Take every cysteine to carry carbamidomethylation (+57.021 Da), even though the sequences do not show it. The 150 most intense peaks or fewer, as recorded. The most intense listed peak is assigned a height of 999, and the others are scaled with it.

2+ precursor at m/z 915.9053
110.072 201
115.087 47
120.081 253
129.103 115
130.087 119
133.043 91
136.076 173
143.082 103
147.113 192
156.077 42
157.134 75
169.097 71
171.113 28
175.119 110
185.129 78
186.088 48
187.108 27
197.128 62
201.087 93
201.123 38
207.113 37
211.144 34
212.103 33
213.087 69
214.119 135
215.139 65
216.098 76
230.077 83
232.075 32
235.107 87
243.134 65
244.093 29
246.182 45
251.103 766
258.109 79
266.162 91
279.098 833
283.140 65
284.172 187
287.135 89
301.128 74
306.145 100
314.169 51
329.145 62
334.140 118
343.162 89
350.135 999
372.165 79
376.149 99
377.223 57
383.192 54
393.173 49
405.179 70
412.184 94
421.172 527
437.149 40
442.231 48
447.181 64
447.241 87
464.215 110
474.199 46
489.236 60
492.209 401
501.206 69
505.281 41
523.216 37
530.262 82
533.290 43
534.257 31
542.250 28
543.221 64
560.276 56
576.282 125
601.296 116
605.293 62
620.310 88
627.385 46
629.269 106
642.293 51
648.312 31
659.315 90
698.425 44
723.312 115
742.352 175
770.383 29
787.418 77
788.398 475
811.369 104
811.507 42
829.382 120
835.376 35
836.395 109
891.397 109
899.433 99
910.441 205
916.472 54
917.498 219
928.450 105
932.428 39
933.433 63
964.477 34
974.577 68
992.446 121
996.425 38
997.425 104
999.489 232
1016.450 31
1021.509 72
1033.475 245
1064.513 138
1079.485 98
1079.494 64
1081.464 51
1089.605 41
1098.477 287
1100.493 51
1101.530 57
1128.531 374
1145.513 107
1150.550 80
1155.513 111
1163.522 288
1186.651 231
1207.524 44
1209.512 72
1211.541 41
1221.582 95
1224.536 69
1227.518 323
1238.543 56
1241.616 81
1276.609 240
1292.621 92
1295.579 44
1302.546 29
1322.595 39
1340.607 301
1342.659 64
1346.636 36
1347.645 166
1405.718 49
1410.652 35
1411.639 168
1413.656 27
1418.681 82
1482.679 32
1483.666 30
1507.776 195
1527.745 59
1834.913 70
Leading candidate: DYAAALETCLM(+15.99)EYHK
ID confidence: very high
Modifications: oxidation on M11
Formula: C79H119N19O27S2
Calculated monoisotopic mass: 1829.7964 Da
Mass error: -0.2 ppm
Matched intensity: 36%
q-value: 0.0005
Annotated peaks: Imm-H (110.072), y1-H2O (129.103), y1-NH3 (130.087), Imm-C(cam) (133.043), Imm-Y (136.076), y1 (147.113), int AAA (214.119), a2 (251.103), y2-H2O (266.162), b2 (279.098), y2 (284.172), int YAA (306.145), int ALE (314.169), b3 (350.135), b4 (421.172), a5 (464.215), b5-H2O (474.199), b5 (492.209), y4 (576.282), b6 (605.293), y5-CH4SO (659.315), y5 (723.312), b8 (835.376), y6 (836.395), y7-CH4SO (932.428), y7 (996.425), y8-CH4SO (1033.475), y11-CH4SO (1346.636), y11 (1410.652)

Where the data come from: Organisms in this study: Spodoptera frugiperda and Trichoplusia ni. Conditions of this sample: strain: Sf21; material: cells; extract: tryptic peptides, high pH reversed-phase prefractionated; method: MaxQuant Andromeda peak list, HCD FTMS. Digestion was done with trypsin. Processing: isotope clusters collapsed and converted to charge 1; other peaks left as measured.